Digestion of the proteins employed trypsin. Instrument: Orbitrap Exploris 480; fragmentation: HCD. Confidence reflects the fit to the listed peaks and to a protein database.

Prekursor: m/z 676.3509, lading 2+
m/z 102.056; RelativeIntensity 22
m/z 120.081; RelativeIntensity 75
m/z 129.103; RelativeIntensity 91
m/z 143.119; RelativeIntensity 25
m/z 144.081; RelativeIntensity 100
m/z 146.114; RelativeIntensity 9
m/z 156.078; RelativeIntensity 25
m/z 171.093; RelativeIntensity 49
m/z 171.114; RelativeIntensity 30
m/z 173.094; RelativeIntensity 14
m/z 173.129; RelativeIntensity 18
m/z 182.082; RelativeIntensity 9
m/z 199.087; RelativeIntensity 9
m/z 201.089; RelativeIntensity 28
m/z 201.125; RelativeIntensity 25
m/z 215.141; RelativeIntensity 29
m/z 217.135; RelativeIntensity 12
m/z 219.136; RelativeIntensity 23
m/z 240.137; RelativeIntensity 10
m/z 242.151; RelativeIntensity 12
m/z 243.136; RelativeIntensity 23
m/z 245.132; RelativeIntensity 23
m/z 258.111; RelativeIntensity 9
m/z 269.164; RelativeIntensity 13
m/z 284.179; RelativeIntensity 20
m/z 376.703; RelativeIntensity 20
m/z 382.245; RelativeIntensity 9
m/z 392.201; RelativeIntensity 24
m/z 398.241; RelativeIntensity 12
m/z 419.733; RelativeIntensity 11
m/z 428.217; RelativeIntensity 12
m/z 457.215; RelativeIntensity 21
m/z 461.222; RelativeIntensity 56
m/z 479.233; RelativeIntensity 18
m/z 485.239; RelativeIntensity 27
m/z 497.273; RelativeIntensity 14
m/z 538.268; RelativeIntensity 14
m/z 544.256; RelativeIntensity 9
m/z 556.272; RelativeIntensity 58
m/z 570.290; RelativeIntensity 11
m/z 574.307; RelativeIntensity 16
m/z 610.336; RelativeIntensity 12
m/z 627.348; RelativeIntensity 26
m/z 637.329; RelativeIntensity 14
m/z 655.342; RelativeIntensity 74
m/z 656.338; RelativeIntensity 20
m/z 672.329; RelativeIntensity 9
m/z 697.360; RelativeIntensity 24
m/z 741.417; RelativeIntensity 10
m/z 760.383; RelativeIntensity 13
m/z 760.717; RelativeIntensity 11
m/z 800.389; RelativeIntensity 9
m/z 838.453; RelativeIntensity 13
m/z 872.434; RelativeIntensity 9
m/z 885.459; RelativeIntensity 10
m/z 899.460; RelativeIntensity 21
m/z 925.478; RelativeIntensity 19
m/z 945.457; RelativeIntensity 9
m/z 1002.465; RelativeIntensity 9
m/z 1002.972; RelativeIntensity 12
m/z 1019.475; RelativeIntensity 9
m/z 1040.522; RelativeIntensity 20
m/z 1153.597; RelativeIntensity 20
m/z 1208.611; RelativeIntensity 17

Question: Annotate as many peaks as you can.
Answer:
E immonium	102.056
F immonium	120.081
a(2)	143.119
b(2)	171.114
y(2)-H2O	201.125
y(2)	219.136
b(3)	242.151
internal AGE	258.111
internal PFF	392.201
b(5)	428.217
internal PFFS	479.233
b(7)-H2O	538.268
b(7)	556.272
a(8)	627.348
b(8)-H2O	637.329
b(8)	655.342
y(6)	697.360
b(10)	899.460

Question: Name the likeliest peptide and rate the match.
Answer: AVAGEAGVPFFSIS (0.98)

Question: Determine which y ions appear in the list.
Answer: y2 and y6.

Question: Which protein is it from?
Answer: ATP-dependent zinc metalloprotease FtsH (hflB, A0A6N7IT47, Desulfofundulus thermobenzoicus), residues 210 to 223 (shared; other genes: 1).

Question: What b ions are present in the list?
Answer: b2, b3, b5, b7, b8 and b10.